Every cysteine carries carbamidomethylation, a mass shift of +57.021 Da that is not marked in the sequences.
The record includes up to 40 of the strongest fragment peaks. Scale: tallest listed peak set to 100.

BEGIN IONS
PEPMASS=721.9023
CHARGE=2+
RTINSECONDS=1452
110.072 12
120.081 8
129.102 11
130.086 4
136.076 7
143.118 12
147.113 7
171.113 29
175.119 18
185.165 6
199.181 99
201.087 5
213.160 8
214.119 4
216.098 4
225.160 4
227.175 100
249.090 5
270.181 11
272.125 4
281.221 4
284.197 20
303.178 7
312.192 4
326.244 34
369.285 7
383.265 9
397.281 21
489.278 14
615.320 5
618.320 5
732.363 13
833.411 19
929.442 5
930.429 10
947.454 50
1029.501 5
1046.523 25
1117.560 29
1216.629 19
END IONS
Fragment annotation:
internal-VA-28 143.118
internal-VA 171.113
y1 175.119
internal-IV-28 185.165
a2 199.181
internal-IV 213.160
internal-VN 214.119
internal-NT 216.098
b2 227.175
internal-VAV 270.181
internal-IVA 284.197
y2 303.178
b3 326.244
a4 369.285
internal-IVAV 383.265
b4 397.281
y4 489.278
y5 618.320
y6 732.363
y7 833.411
y8-18 929.442
y8-17 930.429
y8 947.454
y9-17 1029.501
y9 1046.523
y10 1117.560
y11 1216.629
ID: LIVAVNTNESVQR (0.99)
Elemental formula: C61H107N19O21
Theoretical neutral mass: 1441.7889 Da
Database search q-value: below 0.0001
Taxon: Aliivibrio salmonicida
Observed mass: 1441.790 Da

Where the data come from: Species sampled: Aliivibrio salmonicida LFI1238. Digested with trypsin. Recorded with HCD fragmentation (instrument: Q Exactive).